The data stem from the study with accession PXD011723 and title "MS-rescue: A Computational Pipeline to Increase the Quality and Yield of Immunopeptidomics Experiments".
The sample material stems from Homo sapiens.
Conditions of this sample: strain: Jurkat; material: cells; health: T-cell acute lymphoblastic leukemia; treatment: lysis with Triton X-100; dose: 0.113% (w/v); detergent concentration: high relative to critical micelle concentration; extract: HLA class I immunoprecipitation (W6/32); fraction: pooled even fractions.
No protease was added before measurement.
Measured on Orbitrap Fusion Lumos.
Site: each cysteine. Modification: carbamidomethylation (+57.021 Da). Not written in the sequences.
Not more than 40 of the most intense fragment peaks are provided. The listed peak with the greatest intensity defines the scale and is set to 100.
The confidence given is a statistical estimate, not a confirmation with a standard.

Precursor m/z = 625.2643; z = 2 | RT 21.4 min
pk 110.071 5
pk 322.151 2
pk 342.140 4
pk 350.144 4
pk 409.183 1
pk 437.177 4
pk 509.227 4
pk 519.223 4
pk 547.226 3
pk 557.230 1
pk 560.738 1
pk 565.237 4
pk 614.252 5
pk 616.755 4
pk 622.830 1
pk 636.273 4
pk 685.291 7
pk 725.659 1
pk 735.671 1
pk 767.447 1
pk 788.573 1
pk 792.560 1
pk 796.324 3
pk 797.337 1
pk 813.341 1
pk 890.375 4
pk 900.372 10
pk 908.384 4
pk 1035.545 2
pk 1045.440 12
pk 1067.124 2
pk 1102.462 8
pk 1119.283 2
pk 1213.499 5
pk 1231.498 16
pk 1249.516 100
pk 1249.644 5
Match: (pyro)-QTHSQAGSQHGE (prob. 99%)
Modified residues: cyclisation to pyroglutamate on the N-terminus; Formula: C49H72N18O21; Theoretical neutral mass: 1248.5119 Da; Matched intensity: 82%; Bond coverage: 9 of 11; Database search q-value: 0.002; Protein: Filaggrin-2 (FLG2, Q5D862); Position in protein: 1368-1379; Species: Homo sapiens
Ions assigned:
pk 110.071 5 [imm(H)]
pk 322.151 2 [a3]
pk 342.140 4 [y3]
pk 350.144 4 [b3]
pk 409.183 1 [a4]
pk 437.177 4 [b4]
pk 509.227 4 [?]
pk 519.223 4 [y10^2]
pk 547.226 3 [b5-H2O]
pk 557.230 1 [y5]
pk 560.738 1 [y11-H2O^2]
pk 565.237 4 [b5]
pk 614.252 5 [y6]
pk 616.755 4 [precursor-NH3^2]
pk 622.830 1 [?]
pk 636.273 4 [b6]
pk 685.291 7 [y7]
pk 725.659 1 [?]
pk 735.671 1 [?]
pk 767.447 1 [?]
pk 788.573 1 [?]
pk 792.560 1 [?]
pk 796.324 3 [y8-NH3]
pk 797.337 1 [?]
pk 813.341 1 [y8]
pk 890.375 4 [b9-H2O]
pk 900.372 10 [y9]
pk 908.384 4 [b9]
pk 1035.545 2 [?]
pk 1045.440 12 [b10]
pk 1067.124 2 [?]
pk 1102.462 8 [b11]
pk 1119.283 2 [?]
pk 1213.499 5 [?]
pk 1231.498 16 [?]
pk 1249.516 100 [precursor]
pk 1249.644 5 [?]